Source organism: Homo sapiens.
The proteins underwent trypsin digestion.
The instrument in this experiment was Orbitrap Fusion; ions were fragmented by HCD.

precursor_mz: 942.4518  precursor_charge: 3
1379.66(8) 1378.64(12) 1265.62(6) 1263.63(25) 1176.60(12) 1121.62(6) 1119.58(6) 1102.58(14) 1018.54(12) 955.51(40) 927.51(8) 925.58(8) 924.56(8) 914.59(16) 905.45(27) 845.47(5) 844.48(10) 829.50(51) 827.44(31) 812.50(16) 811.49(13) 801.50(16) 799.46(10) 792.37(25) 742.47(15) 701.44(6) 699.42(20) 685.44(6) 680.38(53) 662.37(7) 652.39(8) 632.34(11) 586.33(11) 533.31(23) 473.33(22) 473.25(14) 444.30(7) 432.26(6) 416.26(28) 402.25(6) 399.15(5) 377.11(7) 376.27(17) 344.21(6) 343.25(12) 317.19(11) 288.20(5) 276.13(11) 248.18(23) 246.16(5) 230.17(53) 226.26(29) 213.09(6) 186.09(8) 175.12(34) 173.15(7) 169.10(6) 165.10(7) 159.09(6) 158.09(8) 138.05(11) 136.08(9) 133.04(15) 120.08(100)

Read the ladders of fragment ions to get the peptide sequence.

The precursor's neutral mass is 2824.334 Da, given m/z 942.4518 and charge 3+.

The y series is read from the C-terminus and starts from water plus a proton (19.018):
y1 175.12: +156.10 = R
y2 246.16: +71.04 = A
y3 317.19: +71.03 = A
y4 416.26: +99.07 = V
y6 632.34: +216.08 = a gap that could be D + T, or E + S
y7 792.37: +160.03 = C(+57.02)
y8 905.45: +113.08 = L/I
y9 1018.54: +113.09 = L/I
y10 1119.58: +101.04 = T
y11 1176.60: +57.02 = G
y12 1263.63: +87.03 = S
Subtract the last y ion from the whole peptide (MH+): 1561.71 = residues not identified by this step

b series, reading in from the N-terminus, initial value a proton (1.007):
b2 432.26: +431.25 = a gap that could be A + M, or T + T, after taking off the terminal +229.16
b3 533.31: +101.05 = T
b4 680.38: +147.07 = F
b5 827.44: +147.06 = F
b6 955.51: +128.07 = Q
b7 1102.58: +147.07 = F

Between the cleavages of b 1102.58 and y 1263.63, by the precursor mass: 460.14 = residues not identified by this step

Together the steps give [gap 431.25]TFFQF[gap 460.14]SGTLLC[+57.0215][gap 216.08]VAAR, with each open stretch written as its mass. L stands for leucine or isoleucine, which have the same mass.

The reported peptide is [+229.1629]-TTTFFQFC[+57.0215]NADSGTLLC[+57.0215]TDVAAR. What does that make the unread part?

431.25: [+229.1629]-TT, 431.258 by calculation
460.14: C[+57.0215]NAD, 460.138 by calculation
216.08: TD, 216.075 by calculation
Whole peptide: calculated 2824.336 Da, measured 2824.334.

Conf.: secure
Annotated peaks: 120.08 [immonium F]; 133.04 [immonium C(cam)]; 158.09 [y1-NH3]; 175.12 [y1]; 186.09 [internal NA]; 230.17 [tag ion]; 246.16 [y2]; 276.13 [internal FQ]; 317.19 [y3]; 377.11 [internal C[+57.0215]TD]; 416.26 [y4]; 432.26 [b2]; 533.31 [b3]; 632.34 [y6]; 652.39 [a4]; 662.37 [b4-H2O]; 680.38 [b4]; 792.37 [y7]; 799.46 [a5]; 827.44 [b5]; 905.45 [y8]; 927.51 [a6]; 955.51 [b6]; 1018.54 [y9]; 1102.58 [b7]; 1119.58 [y10]; 1176.60 [y11]; 1263.63 [y12]